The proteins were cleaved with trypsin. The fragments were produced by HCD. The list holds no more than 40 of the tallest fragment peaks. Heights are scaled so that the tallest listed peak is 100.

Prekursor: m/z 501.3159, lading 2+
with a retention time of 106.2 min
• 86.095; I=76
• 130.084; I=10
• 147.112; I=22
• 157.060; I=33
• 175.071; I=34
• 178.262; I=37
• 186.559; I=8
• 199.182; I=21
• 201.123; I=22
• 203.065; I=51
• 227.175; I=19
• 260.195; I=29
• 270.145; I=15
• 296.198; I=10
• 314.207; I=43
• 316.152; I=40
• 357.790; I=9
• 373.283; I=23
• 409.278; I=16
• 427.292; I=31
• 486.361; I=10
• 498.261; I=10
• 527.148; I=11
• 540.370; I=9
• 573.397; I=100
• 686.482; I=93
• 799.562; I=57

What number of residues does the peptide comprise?
It contains 9 residues.

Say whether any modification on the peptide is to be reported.
No, there is none to report.

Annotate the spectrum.
y1 147.112, y2 260.195, y3 373.283, y4 486.361, y5 573.397, y6 686.482, y7 799.562, b2 203.065, b3 316.152, y1-NH3 130.084, b5-H2O 498.261, a2 175.071, internal LL-CO 199.182, internal LS 201.123, internal LL 227.175, internal LLS-H2O 296.198, internal LLS 314.207, internal LLSI 427.292, imm. L/I 86.095

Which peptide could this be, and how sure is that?
SDLLSILIK, firm, 99%

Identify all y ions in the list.
y1, y2, y3, y4, y5, y6 and y7.

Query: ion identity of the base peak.
The ion y5 accounts for m/z 573.397: the last 5 residues (SILIK), charge 1+.

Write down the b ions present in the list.
b2 and b3.

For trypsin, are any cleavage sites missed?
It has none.